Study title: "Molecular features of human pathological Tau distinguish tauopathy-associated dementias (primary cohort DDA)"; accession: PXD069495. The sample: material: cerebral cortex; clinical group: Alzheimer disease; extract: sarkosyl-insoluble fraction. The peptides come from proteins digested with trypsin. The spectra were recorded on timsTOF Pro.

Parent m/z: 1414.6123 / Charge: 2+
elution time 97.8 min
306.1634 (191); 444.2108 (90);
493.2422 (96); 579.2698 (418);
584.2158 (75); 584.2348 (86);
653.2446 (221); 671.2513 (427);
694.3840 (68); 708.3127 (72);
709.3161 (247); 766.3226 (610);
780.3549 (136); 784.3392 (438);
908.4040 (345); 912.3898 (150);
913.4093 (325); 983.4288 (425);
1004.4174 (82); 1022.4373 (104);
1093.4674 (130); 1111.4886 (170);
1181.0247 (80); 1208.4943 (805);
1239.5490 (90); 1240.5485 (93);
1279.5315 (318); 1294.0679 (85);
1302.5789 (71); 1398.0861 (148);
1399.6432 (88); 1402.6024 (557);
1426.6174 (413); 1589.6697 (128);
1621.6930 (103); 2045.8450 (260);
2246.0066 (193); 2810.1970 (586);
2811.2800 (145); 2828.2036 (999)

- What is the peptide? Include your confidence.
  (pyro)-QDLEDSLQAQQYFADANEAESWMR
Estimated confidence: almost certain
Other possibilities: -

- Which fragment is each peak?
  precursor 2828.2036, y10 1208.4943, b7-18 766.3226, b12 1402.6024, b7 784.3392, b6 671.2513, b9 983.4288, y4 579.2698, y12 1426.6174, y7 908.4040, y11 1279.5315, b6-18 653.2446, y2 306.1634, b10 1111.4886, b8 912.3898, y9 1093.4674, y13 1589.6697, y8 1022.4373, b11 isotope 1240.5485, b11 1239.5490, int DSLQ 444.2108, y8-18 1004.4174, b5 584.2158, y5 708.3127

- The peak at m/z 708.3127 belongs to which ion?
  Peak m/z 708.3127 -> y5: the last 5 residues (ESWMR), charge 1+.